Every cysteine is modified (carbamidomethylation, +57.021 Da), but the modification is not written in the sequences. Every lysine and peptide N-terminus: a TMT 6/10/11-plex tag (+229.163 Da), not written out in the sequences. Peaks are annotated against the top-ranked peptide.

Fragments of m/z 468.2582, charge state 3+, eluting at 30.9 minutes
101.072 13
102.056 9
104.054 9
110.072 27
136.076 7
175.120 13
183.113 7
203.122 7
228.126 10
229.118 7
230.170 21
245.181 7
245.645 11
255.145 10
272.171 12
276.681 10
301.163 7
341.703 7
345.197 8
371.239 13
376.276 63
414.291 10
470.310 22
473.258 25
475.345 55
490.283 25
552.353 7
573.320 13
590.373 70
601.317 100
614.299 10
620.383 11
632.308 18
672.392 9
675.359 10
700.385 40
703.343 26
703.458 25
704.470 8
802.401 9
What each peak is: immonium E = 102.056; immonium M = 104.054; y1 = 175.120; intact tag = 230.170; y2-NH3 = 255.145; y2 = 272.171; y3 = 371.239; y4 = 470.310; b4-H2O = 614.299; b4 = 632.308; b5 = 703.343; b6 = 802.401
Best hit: GEESAVMVVPR
Estimated probability: 99%
Elemental formula: C57[13C]4H104N15[15N]O19S | Monoisotopic mass: 1401.7489 Da | Precursor mass error: +2.8 ppm | Matched intensity: 22% | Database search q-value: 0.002 | Observed mass: 1401.753 Da | Residues whose order the peaks leave open: G1-S4
Likely also present: DQQVLDVK/3 at m/z 468.28, with y1 = 376.276; b2 = 473.258; y2 = 475.345; y3 = 590.373; b3 = 601.317; b4 = 700.385; y4 = 703.458

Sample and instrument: The sample derives from Rattus norvegicus. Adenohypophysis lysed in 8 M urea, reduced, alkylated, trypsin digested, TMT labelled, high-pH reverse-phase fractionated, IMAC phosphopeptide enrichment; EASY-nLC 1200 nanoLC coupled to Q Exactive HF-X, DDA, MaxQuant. For digestion, trypsin was used. Fragmentation was done with HCD.